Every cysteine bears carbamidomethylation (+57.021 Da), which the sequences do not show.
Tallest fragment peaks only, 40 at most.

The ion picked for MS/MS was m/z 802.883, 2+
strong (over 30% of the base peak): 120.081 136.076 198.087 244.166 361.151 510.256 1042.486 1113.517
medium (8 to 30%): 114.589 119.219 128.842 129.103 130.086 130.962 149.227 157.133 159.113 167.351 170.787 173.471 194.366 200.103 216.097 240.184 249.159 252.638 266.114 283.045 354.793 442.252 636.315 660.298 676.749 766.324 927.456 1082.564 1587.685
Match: QSYLADGFNVDFTK (90%)
Mods: none | Molecular formula: C73H105N17O24 | Theoretical neutral mass: 1603.7518 Da | Intensity explained: 46% | Bonds covered: 5 of 13 | Protein: Thyroxine-binding globulin (LOC115581111, A0A671VZP5) | Location: 156-169 | Organism: Sparus aurata | Order not shown by the fragments: Q1-S2, Y3-L4, G7-V10, D11-K14
Peak identities: 120.08: F immonium, 129.10: y1-18, 130.09: y1-17, 136.08: Y immonium, 198.09: b2-18, 216.10: b2, 361.15: b3-18, 510.26: y4, 660.30: b6-18, 927.46: y8, 1042.49: y9, 1113.52: y10

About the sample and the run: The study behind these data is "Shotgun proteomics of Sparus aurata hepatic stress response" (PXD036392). Sampled organism(s): Sparus aurata. The sample: material: liver; trial: overcrowding; time: 54 days. Peptides were produced with trypsin as the protease. The spectra were recorded on Q Exactive.